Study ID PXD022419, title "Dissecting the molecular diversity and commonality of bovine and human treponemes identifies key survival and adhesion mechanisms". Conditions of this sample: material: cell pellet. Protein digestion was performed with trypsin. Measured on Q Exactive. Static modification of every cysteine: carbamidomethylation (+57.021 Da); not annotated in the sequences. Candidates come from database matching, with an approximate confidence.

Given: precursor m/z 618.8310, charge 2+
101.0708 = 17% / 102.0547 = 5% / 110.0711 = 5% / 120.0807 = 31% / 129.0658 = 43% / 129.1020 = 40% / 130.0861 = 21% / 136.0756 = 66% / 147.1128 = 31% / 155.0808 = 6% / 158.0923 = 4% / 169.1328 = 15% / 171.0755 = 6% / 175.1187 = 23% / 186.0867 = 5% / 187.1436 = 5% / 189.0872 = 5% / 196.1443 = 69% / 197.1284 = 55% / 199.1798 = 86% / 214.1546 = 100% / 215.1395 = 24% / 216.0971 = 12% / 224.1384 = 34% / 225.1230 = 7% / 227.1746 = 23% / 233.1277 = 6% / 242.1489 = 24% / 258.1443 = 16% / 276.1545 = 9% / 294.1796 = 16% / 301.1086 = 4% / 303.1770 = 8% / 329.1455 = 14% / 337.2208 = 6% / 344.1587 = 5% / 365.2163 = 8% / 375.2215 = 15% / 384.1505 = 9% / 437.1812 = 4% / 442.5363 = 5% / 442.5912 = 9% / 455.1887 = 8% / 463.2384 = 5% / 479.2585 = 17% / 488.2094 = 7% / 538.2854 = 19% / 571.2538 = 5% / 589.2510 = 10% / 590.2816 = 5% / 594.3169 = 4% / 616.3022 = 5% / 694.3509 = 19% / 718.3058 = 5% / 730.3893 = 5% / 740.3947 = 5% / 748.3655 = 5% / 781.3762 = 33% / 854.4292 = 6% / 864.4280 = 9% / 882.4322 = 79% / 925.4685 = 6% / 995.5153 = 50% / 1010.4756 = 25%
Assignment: QIITSSQNAFK (99%)
PTMs: none | Calculated mass: 1235.6510 Da | Precursor error: -2.9 ppm | Explained intensity: 64% | Source protein: Uncharacterized protein (HMPREF9195_01478, A0AA87NQQ0) | Residues: 495-505 | Observed mass: 1235.647 Da
Peak annotations:
101.07: a(1)
120.08: Imm-F
129.10: y(1)-H2O
130.09: y(1)-NH3
147.11: y(1)
158.09: NA-CO internal
171.08: TS-H2O internal
186.09: NA internal
187.14: IT-CO internal
189.09: TS internal
197.13: IT-H2O internal
199.18: II-CO internal
214.15: a(2)
215.14: IT internal
216.10: SQ internal
224.14: b(2)-H2O
225.12: b(2)-NH3
227.17: II internal
242.15: b(2)
294.18: y(2)
337.22: b(3)-H2O
365.22: y(3)
479.26: y(4)
590.28: y(5)-NH3
694.35: y(6)
740.39: b(7)-H2O
781.38: y(7)
854.43: b(8)-H2O
864.43: y(8)-H2O
882.43: y(8)
925.47: b(9)-H2O
995.52: y(9)